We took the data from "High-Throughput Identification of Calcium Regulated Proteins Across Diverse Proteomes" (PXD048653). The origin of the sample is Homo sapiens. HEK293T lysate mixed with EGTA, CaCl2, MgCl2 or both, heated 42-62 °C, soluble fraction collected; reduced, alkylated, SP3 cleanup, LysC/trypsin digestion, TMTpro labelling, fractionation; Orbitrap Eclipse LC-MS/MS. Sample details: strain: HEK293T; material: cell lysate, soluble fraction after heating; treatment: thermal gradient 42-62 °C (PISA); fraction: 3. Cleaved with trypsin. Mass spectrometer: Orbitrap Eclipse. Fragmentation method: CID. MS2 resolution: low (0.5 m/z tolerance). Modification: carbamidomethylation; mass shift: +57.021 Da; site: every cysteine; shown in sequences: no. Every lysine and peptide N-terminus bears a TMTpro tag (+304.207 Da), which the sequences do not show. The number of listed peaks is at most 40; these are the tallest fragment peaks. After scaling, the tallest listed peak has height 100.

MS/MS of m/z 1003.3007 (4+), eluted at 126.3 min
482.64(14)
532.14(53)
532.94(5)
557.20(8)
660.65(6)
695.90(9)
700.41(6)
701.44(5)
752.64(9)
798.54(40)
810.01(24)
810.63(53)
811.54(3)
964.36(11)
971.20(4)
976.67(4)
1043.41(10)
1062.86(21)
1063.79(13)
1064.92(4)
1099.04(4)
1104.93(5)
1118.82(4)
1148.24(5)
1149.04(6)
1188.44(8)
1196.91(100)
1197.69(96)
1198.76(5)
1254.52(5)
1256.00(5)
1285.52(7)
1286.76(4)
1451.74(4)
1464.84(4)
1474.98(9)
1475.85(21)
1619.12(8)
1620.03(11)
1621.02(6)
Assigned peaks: {"700.41": "y6", "1148.24": "y17^2+", "1196.91": "y18^2+", "798.54": "y18^3+", "1254.52": "y19^2+", "1474.98": "y23^2+", "482.64": "b3^2+", "1062.86": "b4", "532.14": "b4^2+", "660.65": "b6^2+", "752.64": "b8^2+", "1619.12": "b9", "810.01": "b9^2+", "964.36": "b12^2+", "1063.79": "b4 M+1"}
Candidate sequences:
1. KLLVPCALDPPNPNCYVCASKPEVTVR (strong, 90%)
Modified residues: only the fixed ones
Elemental formula: C159[13C]21H296N40[15N]6O49S3
Precursor mass error: -0.9 ppm
Share of listed intensity explained: 52%
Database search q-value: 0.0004
Organism: Homo sapiens
Neutral mass: 4009.174 Da